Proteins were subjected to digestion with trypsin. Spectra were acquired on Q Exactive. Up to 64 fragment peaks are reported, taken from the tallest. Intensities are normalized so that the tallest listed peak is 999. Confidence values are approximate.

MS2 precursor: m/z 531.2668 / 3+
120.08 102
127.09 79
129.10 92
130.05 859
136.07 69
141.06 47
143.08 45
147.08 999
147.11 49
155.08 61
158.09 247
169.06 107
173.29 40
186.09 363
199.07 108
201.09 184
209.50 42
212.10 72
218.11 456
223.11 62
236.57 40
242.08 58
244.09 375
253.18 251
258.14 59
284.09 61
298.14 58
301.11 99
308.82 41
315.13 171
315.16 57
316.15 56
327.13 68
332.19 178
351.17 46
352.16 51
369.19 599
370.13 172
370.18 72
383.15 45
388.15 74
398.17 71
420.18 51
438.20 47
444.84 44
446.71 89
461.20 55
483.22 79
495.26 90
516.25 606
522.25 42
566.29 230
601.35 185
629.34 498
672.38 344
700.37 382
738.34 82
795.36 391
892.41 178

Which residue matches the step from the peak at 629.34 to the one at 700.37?
The spacing of 71.03 matches alanine (A), whose residue mass is 71.04.

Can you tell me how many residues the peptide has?
The peptide is 15 residues long.

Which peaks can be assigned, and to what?
147.11 = y1, 332.19 = y3, 495.26 = y4, 566.29 = y5, 738.34 = y7, 795.36 = y8, 892.41 = y9, 446.71 = y9^2+, 369.19 = b3, 516.25 = b4, 629.34 = b5, 700.37 = b6, 129.10 = y1-H2O, 258.14 = y2-NH3, 315.16 = y3-NH3, 438.20 = y9-NH3^2+, 351.17 = b3-H2O, 352.16 = b3-NH3, 601.35 = a5, 672.38 = a6, 212.10 = internal-PGG, 244.09 = internal-GN[+0.9840]A, 301.11 = internal-GGN[+0.9840]A, 327.13 = internal-PGGN[+0.9840], 420.18 = internal-AYGQ, 120.08 = imm F, 136.07 = imm Y

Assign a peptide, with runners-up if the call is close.
RPDFIAPGGN[+0.9840]AYGQK (0.98)